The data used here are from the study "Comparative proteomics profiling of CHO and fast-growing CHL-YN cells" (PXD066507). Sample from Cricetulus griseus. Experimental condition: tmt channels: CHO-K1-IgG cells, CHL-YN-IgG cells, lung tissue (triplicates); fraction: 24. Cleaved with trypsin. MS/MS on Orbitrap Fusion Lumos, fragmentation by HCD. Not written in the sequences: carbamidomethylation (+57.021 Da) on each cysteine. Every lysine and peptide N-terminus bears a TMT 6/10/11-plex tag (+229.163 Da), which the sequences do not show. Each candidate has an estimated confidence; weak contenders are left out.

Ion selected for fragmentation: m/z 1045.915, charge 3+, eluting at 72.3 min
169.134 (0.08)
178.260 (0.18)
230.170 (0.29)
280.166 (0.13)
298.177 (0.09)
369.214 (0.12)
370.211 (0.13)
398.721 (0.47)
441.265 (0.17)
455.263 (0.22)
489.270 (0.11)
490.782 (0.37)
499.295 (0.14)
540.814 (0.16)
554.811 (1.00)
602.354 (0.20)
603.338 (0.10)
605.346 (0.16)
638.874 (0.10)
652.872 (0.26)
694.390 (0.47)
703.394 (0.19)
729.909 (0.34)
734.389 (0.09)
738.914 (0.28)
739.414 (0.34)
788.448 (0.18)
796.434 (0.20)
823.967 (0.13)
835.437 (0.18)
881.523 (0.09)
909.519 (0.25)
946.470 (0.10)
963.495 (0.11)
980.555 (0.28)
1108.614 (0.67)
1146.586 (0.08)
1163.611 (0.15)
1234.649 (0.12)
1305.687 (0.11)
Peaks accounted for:
230.170 → cleaved tag
280.166 → PVT-H2O internal
298.177 → PVT internal
369.214 → PVTA internal
370.211 → b4++
398.721 → b5++
455.263 → b6++
489.270 → b2
490.782 → b7++
554.811 → b8++
602.354 → b3
603.338 → b9++
605.346 → y3
652.872 → b10++
694.390 → b11-H2O++
703.394 → b11++
729.909 → b12-H2O++
734.389 → y4
738.914 → b12++
739.414 → b4
788.448 → b13++
796.434 → b5
823.967 → b14++
835.437 → y5
881.523 → a6
909.519 → b6
946.470 → y6-NH3
963.495 → y6
980.555 → b7
1108.614 → b8
1146.586 → y8-NH3
1163.611 → y8
1234.649 → y9
1305.687 → y10
Hits: {"MQLHGIAQPVTAVALAAASLQTEKDN": "99%"}
PTMs: only the fixed ones; Backbone bonds with an ion: 20 of 25; Residues whose order the peaks leave open: M1-Q2, L15-A16, S19-L20, K24-N26